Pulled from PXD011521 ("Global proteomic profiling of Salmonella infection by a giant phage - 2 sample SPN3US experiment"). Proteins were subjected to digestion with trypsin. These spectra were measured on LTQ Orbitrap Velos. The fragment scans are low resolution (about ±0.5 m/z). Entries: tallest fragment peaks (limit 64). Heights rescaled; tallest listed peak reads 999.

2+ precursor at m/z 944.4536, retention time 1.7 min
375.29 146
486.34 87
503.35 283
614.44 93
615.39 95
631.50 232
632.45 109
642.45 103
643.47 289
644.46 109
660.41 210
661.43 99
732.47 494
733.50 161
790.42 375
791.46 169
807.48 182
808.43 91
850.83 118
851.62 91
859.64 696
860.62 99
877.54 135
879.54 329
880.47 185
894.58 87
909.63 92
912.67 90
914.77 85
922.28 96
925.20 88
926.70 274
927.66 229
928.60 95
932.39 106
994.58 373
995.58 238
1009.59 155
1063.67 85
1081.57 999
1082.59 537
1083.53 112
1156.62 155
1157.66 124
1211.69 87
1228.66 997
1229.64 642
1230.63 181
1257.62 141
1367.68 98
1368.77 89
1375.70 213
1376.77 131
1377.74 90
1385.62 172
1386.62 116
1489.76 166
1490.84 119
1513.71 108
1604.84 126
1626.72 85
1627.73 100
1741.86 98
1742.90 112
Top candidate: AVLDNFFSDFTQQLDK
Match probability: 0.99
Next best: nothing close
Formula: C86H126N20O28
Monoisotopic mass: 1886.9050 Da
Error: -6.6 ppm
Explained intensity: 82%
Neutral mass: 1886.893 Da
Stretches of unproven order: A1-V2
Identified fragments:
375.29 146 y3
486.34 87 y4-NH3
503.35 283 y4
614.44 93 ?
615.39 95 ?
631.50 232 y5
632.45 109 ?
642.45 103 b6-H2O
643.47 289 b6-NH3
644.46 109 b6-NH3 M+1
660.41 210 b6
661.43 99 b6 M+1
732.47 494 y6
733.50 161 y6 M+1
790.42 375 b7-NH3
791.46 169 b7-NH3 M+1
807.48 182 b7
808.43 91 b7 M+1
850.83 118 ?
851.62 91 ?
859.64 696 y14++
860.62 99 ?
877.54 135 b8-NH3
879.54 329 y7
880.47 185 y7 M+1
894.58 87 b8
909.63 92 ?
912.67 90 ?
914.77 85 ?
922.28 96 ?
925.20 88 ?
926.70 274 ?
927.66 229 ?
928.60 95 ?
932.39 106 ?
994.58 373 y8
995.58 238 y8 M+1
1009.59 155 b9
1063.67 85 ?
1081.57 999 y9
1082.59 537 y9 M+1
1083.53 112 ?
1156.62 155 b10
1157.66 124 b10 M+1
1211.69 87 ?
1228.66 997 y10
1229.64 642 y10 M+1
1230.63 181 ?
1257.62 141 b11
1367.68 98 b12-H2O
1368.77 89 b12-H2O M+1
1375.70 213 y11
1376.77 131 y11 M+1
1377.74 90 ?
1385.62 172 b12
1386.62 116 b12 M+1
1489.76 166 y12
1490.84 119 y12 M+1
1513.71 108 b13
1604.84 126 y13
1626.72 85 b14
1627.73 100 b14 M+1
1741.86 98 b15
1742.90 112 b15 M+1